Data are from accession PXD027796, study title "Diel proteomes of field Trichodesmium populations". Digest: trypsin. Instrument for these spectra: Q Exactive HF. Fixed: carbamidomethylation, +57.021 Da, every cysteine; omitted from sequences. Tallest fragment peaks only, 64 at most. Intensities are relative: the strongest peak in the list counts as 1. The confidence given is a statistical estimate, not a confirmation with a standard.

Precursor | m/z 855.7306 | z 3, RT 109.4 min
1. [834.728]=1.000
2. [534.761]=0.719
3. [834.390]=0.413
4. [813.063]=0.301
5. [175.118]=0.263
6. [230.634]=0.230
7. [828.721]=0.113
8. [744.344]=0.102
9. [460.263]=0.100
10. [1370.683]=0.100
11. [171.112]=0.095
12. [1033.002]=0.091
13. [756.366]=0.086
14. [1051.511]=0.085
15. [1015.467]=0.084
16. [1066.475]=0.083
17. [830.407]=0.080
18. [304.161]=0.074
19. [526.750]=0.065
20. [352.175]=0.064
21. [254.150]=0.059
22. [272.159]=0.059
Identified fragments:
175.118,y1
304.161,y2
460.263,y3
230.634,y3^2+
352.175,y5^2+
534.761,y8^2+
171.112,b2
272.159,b3
254.150,b3-H2O
834.390,precursor-CH4SO^3+
834.728,precursor-CH4SO^3+ isotope
Likeliest peptide: GITM(ox)GFVDLM(ox)REDHVEQDRER (probable, 90%)
Modifications: oxidation on M4 and oxidation on M10 | Molecular formula: C105H169N33O38S2 | Theoretical neutral mass: 2564.1748 Da | Precursor mass error: -1.9 ppm | Bonds covered: 7 of 20 | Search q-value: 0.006 | Measured neutral mass: 2564.170 Da